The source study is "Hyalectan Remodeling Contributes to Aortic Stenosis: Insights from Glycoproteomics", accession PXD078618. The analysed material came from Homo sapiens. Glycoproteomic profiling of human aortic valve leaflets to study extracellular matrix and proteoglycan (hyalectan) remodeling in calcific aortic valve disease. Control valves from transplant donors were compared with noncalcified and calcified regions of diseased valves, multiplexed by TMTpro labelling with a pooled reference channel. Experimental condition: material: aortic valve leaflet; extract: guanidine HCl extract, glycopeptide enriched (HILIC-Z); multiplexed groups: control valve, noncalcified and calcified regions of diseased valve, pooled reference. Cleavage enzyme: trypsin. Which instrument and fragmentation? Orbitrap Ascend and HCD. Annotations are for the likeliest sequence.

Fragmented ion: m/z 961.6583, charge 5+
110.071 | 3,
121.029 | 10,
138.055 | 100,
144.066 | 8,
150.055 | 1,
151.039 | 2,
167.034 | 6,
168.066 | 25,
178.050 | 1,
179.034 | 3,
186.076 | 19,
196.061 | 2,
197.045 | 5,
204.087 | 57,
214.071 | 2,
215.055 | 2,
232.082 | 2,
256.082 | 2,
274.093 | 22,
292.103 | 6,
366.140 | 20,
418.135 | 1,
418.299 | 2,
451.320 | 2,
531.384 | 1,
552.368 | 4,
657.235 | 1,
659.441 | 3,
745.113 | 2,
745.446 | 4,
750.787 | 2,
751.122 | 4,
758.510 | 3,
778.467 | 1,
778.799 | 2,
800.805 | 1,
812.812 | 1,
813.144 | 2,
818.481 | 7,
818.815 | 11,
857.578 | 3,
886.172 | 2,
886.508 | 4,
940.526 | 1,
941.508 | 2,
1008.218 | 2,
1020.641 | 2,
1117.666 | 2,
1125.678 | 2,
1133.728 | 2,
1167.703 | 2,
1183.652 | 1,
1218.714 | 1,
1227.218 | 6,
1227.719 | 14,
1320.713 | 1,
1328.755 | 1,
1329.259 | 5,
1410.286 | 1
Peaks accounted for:
* 451.320 = y1
* 552.368 = y2
* 418.299 = b1
* 531.384 = b2
* 659.441 = b3
* 758.510 = b4
* 857.578 = b5
* 1020.641 = b6
* 1133.728 = b7
* 138.055 = ox HexNAc fragment
* 144.066 = ox HexNAc fragment
* 168.066 = ox HexNAc-2H2O
* 186.076 = ox HexNAc-H2O
* 204.087 = ox HexNAc
* 274.093 = ox NeuAc-H2O
* 292.103 = ox NeuAc
* 366.140 = ox HexHexNAc
* 657.235 = ox HexHexNAcNeuAc
* 750.787 = Y0+++
* 818.481 = Y1+++
* 886.172 = Y2+++
* 1125.678 = Y0++
* 1227.218 = Y1++
* 1328.755 = Y2++
* 110.071 = immonium H
* 751.122 = Y0+++ isotope
* 818.815 = Y1+++ isotope
* 886.508 = Y2+++ isotope
* 1227.719 = Y1++ isotope
Possible sequences:
  (+304.21)-LLQVVYLHSNNITK(+304.21) with an N-glycan of about 2554 Da, composition not settled (prob. 90%)